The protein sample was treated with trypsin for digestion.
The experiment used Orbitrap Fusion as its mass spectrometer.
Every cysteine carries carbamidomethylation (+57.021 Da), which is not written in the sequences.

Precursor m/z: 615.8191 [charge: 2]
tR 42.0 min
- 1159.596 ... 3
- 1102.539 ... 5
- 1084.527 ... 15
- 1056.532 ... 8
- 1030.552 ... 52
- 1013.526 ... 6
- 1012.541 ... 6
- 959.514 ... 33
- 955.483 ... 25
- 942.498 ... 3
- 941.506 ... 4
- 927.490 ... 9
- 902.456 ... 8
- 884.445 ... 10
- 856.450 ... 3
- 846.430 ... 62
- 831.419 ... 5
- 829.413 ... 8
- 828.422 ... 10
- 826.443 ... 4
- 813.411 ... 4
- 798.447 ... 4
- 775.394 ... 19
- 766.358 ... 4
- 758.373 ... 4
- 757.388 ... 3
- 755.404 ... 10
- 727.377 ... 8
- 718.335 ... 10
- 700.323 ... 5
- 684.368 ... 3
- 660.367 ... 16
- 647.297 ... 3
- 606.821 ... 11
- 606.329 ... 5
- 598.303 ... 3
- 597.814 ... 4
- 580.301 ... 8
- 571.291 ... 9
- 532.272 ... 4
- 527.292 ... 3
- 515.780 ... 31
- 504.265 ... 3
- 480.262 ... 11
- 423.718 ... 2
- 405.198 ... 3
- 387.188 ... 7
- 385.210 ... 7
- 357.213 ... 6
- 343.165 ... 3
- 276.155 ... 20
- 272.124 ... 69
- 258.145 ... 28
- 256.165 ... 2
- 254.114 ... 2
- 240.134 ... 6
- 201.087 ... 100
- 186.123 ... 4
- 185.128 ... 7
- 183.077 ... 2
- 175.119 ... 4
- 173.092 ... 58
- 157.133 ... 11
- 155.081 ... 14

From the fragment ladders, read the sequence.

The neutral mass is 1229.624 Da for the 2+ precursor at m/z 615.8191.

y ions in order from the C-terminus, measured from water plus a proton (19.018):
y2 276.155: +257.137 = a gap consistent with E + K, or R + T
y3 405.198: +129.043 = E
y4 504.265: +99.067 = V
y5 660.367: +156.102 = R
y6 775.394: +115.027 = D
y7 846.430: +71.036 = A
y8 959.514: +113.084 = L/I
y9 1030.552: +71.038 = A
y10 1159.596: +129.044 = E
From the last y ion to the intact peptide (MH+): 71.03 = A

Stepping through the b ions from the N-terminus, beginning from a proton (1.007):
b2 201.087: +200.080 = a gap consistent with A + E
b3 272.124: +71.037 = A
b4 385.210: +113.086 = L/I
b? 727.377: +342.167 = a gap consistent with R + W
b? 826.443: +99.066 = V
b? 955.483: +129.040 = E
b? 1084.527: +129.044 = E
Last b -> MH+ - H2O (whole peptide): 128.09 = K

The matching peptide is AEALADRVEEK; 1229.625 Da is its calculated mass. Telling L from I takes more than these masses.

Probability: 99%
Annotated peaks:
  276.155 y2
  405.198 y3
  504.265 y4
  660.367 y5
  775.394 y6
  846.430 y7
  423.718 y7++
  959.514 y8
  480.262 y8++
  1030.552 y9
  515.780 y9++
  1159.596 y10
  580.301 y10++
  201.087 b2
  272.124 b3
  385.210 b4
  727.377 b7
  826.443 b8
  955.483 b9
  1084.527 b10
  258.145 y2-H2O
  387.188 y3-H2O
  757.388 y6-H2O
  758.373 y6-NH3
  828.422 y7-H2O
  941.506 y8-H2O
  1012.541 y9-H2O
  1013.526 y9-NH3
  571.291 y10-H2O++
  183.077 b2-H2O
  254.114 b3-H2O
  173.092 a2
  357.213 a4
  798.447 a8
  927.490 a9
  1056.532 a10
  157.133 int(AL-CO)
  185.128 int(AL)
  256.165 int(ALA)